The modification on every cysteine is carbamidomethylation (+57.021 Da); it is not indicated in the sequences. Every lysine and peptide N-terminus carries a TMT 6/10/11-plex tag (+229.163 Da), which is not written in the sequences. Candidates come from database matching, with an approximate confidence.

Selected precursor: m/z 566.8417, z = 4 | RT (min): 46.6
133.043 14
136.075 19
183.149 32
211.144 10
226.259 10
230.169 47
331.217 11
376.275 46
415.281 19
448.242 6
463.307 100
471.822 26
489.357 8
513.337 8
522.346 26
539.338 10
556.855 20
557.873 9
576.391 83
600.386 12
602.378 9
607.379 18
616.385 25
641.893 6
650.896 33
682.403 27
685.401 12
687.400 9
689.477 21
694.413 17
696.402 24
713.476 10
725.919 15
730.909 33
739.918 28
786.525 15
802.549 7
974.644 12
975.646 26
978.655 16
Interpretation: IKELTSTCSPIISK
ID confidence: high, 99%
Mods: only the fixed ones | Matched intensity: 69% | Bond coverage: 10 of 13 | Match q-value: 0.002 | Residues whose order the peaks leave open: I1-E3, S6-T7
Peak assignments:
133.043 14 imm(C(cam))
136.075 19 unassigned
183.149 32 internal PI-CO
211.144 10 internal PI
226.259 10 unassigned
230.169 47 intact tag
331.217 11 unassigned
376.275 46 y1
415.281 19 b3^2+
448.242 6 unassigned
463.307 100 y2
471.822 26 b4^2+
489.357 8 unassigned
513.337 8 b5-H2O^2+
522.346 26 b5^2+
539.338 10 unassigned
556.855 20 b6-H2O^2+
557.873 9 unassigned
576.391 83 y3
600.386 12 unassigned
602.378 9 unassigned
607.379 18 b7-H2O^2+
616.385 25 b7^2+
641.893 6 unassigned
650.896 33 unassigned
682.403 27 unassigned
685.401 12 unassigned
687.400 9 b8-H2O^2+
689.477 21 y4
694.413 17 unassigned
696.402 24 b8^2+
713.476 10 unassigned
725.919 15 unassigned
730.909 33 b9-H2O^2+
739.918 28 b9^2+
786.525 15 y5
802.549 7 unassigned
974.644 12 unassigned
975.646 26 unassigned
978.655 16 unassigned

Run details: The sample material stems from Homo sapiens. Experimental condition: strain: SaOS-2; material: osteosarcoma cells; tmt mix: MST4 overexpression and empty vector control, three replicates each. Enzyme: trypsin. MS2 spectra: HCD, acquired on Orbitrap Fusion.